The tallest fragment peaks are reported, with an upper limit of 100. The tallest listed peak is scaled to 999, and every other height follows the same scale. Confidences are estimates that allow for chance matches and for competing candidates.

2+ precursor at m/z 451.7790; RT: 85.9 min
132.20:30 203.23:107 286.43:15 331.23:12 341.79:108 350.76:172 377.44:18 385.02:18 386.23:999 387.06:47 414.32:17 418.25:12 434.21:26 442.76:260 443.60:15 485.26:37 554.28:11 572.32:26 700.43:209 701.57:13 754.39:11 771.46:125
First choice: (+229.16)-AIASQAL (prob. 98%)
Modifications: a TMT 6/10/11-plex tag on the N-terminus; Precursor error: -0.1 ppm; Intensity explained: 80%; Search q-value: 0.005; Peptide ends: one end was not made by the enzyme; Stretches of unproven order: A1-I2
Peak assignments:
132.20: y1
203.23: y2
331.23: y3
386.23: a2
414.32: b2
442.76: precursor-H2O++
485.26: b3
572.32: b4
700.43: b5
701.57: b5 iso1
771.46: b6

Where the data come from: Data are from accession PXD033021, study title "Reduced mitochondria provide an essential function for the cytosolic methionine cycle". Material from Paratrimastix pyriformis was analysed. Conditions of this sample: material: cells; tmt channels: differential centrifugation subcellular fractions (LOPIT). The protein sample was treated with trypsin for digestion. Recorded with CID fragmentation (instrument: Orbitrap Fusion). Expect fragment mass errors of up to 0.5 m/z.